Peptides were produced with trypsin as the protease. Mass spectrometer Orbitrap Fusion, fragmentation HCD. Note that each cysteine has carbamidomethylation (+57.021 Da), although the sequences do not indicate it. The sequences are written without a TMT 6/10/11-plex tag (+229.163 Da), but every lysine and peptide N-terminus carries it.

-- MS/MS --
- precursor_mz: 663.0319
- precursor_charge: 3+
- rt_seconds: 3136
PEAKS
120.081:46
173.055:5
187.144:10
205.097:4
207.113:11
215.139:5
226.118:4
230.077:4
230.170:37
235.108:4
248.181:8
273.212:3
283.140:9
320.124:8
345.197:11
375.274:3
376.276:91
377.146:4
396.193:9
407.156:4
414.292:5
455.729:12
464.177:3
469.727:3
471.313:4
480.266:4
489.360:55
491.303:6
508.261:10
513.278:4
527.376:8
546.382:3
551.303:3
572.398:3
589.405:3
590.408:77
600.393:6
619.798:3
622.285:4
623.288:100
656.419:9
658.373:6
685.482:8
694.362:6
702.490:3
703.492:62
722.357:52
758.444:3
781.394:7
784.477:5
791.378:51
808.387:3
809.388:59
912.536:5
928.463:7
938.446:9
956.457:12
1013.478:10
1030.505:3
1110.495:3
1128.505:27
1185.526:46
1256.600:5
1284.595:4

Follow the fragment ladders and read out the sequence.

The neutral mass calculated from the precursor m/z 663.0319 and charge 3+ is 1986.074 Da.

We read the y series from the C-terminus, starting from water plus a proton (19.018):
y1 376.276: +357.258 = K(+229.16)
y2 489.360: +113.084 = L/I
y3 590.408: +101.048 = T
y4 703.492: +113.084 = L/I
From the last y ion to the whole peptide (MH+): 1283.59 = an unread stretch

b ions, from the N-terminus, starting at a proton (1.007):
b1 345.197: +344.190 = D with the terminal +229.16
b2 508.261: +163.064 = Y
b3 623.288: +115.027 = D
b4 722.357: +99.069 = V
b5 809.388: +87.031 = S
b6 956.457: +147.069 = F
b7 1013.478: +57.021 = G
b8 1128.505: +115.027 = D
b9 1185.526: +57.021 = G
b10 1284.595: +99.069 = V

Peptide matched to the spectrum: DYDVSFGDGVLTIK, computed mass 1986.072 Da. These steps cannot tell L from I.

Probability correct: 0.99
Fragment matches: imm F at 120.081, internal GD at 173.055, internal LT-CO at 187.144, internal FG at 205.097, internal SF-CO at 207.113, internal LT at 215.139, internal GDG at 230.077, tag ion at 230.170, internal SF at 235.108, internal FGD at 320.124, b1 at 345.197, y1 at 376.276, internal FGDG at 377.146, internal SFGD at 407.156, a2 at 480.266, y2 at 489.360, b2 at 508.261, y3-H2O at 572.398, y3 at 590.408, b3 at 623.288, y4-H2O at 685.482, a4 at 694.362, y4 at 703.492, b4 at 722.357, a5 at 781.394, b5-H2O at 791.378, b5 at 809.388, a6 at 928.463, b6-H2O at 938.446, b6 at 956.457, b7 at 1013.478, b8-H2O at 1110.495, b8 at 1128.505, b9 at 1185.526, a10 at 1256.600, b10 at 1284.595